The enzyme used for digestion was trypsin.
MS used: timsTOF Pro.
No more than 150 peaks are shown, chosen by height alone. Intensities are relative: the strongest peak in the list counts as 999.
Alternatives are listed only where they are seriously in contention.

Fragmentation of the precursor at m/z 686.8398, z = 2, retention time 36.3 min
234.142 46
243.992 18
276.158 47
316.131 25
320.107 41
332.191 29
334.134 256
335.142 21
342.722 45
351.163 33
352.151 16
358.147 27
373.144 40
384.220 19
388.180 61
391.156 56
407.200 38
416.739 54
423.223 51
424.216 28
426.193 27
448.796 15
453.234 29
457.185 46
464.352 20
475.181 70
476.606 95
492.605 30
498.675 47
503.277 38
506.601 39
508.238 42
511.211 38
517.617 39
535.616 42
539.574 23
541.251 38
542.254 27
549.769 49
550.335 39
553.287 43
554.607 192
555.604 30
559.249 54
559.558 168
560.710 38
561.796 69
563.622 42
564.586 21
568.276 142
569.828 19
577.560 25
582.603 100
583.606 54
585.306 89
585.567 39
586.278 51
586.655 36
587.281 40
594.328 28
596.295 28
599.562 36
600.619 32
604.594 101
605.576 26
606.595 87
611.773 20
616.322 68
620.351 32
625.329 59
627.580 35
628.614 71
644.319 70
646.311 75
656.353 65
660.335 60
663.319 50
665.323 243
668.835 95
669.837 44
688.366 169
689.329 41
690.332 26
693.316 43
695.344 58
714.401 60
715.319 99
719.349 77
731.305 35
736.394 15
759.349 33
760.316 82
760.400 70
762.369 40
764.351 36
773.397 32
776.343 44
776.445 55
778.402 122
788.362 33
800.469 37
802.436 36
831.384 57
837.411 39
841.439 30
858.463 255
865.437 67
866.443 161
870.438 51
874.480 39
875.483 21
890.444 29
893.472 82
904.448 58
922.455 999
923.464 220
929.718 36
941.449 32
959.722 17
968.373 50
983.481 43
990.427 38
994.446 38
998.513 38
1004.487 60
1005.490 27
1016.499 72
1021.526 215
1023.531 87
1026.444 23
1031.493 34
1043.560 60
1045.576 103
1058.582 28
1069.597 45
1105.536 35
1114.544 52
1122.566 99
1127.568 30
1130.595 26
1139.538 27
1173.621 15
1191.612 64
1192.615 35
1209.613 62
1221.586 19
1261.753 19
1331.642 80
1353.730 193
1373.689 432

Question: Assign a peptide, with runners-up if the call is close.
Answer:
* YSTVGSLM(ox)GNLSK - confident, 99%

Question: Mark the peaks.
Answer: 234.14: y2, 334.13: b3-H2O, 352.15: b3, 424.22: y8-H2O²⁺, 508.24: b5, 553.29: y11-NH3²⁺, 561.80: y11²⁺, 596.30: y12-H2O²⁺, 665.32: y6, 760.40: y7-H2O, 778.40: y7, 858.46: y9-CH4SO, 865.44: y8, 904.45: y9-H2O, 922.46: y9, 923.46: y9 M+1, 1004.49: y10-NH3, 1005.49: y10-NH3 M+1, 1021.53: y10, 1026.44: b10, 1058.58: y11-CH4SO, 1105.54: y11-NH3, 1122.57: y11, 1139.54: b11, 1191.61: y12-H2O, 1192.62: y12-H2O M+1, 1209.61: y12

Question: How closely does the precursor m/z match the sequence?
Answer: Computed m/z 686.8425, giving -3.9 ppm error.

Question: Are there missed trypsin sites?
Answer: None.